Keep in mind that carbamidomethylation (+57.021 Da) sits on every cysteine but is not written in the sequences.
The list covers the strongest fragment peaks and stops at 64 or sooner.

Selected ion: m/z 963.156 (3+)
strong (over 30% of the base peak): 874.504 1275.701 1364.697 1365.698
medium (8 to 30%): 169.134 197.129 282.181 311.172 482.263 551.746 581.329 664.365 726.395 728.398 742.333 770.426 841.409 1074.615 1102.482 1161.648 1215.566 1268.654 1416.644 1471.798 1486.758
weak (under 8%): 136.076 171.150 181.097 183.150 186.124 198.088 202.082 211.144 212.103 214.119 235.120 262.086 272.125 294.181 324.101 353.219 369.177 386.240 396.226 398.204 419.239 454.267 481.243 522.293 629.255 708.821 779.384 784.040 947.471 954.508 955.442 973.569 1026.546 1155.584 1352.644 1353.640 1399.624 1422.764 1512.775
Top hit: YCPHALVNM[Oxidation]ISNPVNSTVPIAAEVFK
Posterior probability: 99%
Modified residues: oxidation on M9 | Theoretical neutral mass: 2886.4408 Da | Intensity explained: 61% | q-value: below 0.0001
What each peak is:
imm Y	136.076
internal PI-CO	183.150
internal VN-CO	186.124
y3++	197.129
internal SN	202.082
internal PI	211.144
internal NP	212.103
internal VN	214.119
internal PH	235.120
internal NM[Oxidation]	262.086
internal AAE	272.125
internal PIA	282.181
y2	294.181
internal NPV	311.172
b2	324.101
internal PIAA	353.219
internal SNPV	398.204
internal PHAL	419.239
internal PIAAE	482.263
y4	522.293
b9++	551.746
y11++	581.329
b5	629.255
y6	664.365
b12++	708.821
b6	742.333
b7	841.409
y8	874.504
b8	955.442
y9	973.569
y10	1074.615
b9	1102.482
y11	1161.648
b10	1215.566
y12	1275.701
b12-CH4SO	1352.644
b12-CH4SO isotope	1353.640
b12-NH3	1399.624
b12	1416.644
y14	1471.798

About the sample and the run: The specimen is from Cajanus cajan. Sample details: material: leaf. The digestion used trypsin. MS/MS acquired on Q Exactive HF.